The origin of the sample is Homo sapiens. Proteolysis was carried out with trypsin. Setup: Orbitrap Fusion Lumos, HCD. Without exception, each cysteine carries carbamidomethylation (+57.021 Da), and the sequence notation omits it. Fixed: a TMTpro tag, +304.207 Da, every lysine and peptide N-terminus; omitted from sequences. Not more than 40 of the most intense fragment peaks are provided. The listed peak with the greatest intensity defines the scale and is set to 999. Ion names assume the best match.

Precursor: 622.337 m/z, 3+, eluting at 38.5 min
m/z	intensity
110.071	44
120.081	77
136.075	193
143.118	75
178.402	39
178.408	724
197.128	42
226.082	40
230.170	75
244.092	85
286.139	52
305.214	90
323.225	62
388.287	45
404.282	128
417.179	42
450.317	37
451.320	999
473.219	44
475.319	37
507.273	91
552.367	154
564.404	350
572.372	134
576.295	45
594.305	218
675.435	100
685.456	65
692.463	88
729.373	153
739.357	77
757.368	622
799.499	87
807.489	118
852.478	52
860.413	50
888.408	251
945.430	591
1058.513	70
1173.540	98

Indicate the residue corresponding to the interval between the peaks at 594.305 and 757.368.
It works out to 163.063, which fits tyrosine (Y) (residue mass 163.063).

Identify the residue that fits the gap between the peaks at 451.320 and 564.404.
The gap is 113.084, which matches leucine or isoleucine (L/I), residue mass 113.084.

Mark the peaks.
451.320 (y1); 564.404 (y2); 692.463 (y3); 807.489 (y4); 507.273 (b2); 594.305 (b3); 757.368 (b4); 888.408 (b5); 945.430 (b6); 1058.513 (b7); 1173.540 (b8); 675.435 (y3-NH3); 576.295 (b3-H2O); 739.357 (b4-H2O); 729.373 (a4); 860.413 (a5); 244.092 (int(DQ)); 286.139 (int(GLD)); 417.179 (int(MGLD)); 136.075 (immonium Y); 305.214 (tag ion)

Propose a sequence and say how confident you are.
SDSYMGLDQIK, 0.99

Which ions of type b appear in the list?
b2, b3, b4, b5, b6, b7 and b8.

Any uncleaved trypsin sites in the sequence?
No.

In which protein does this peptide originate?
Translocation protein SEC63 homolog (SEC63, Q9UGP8), residues 700 to 710.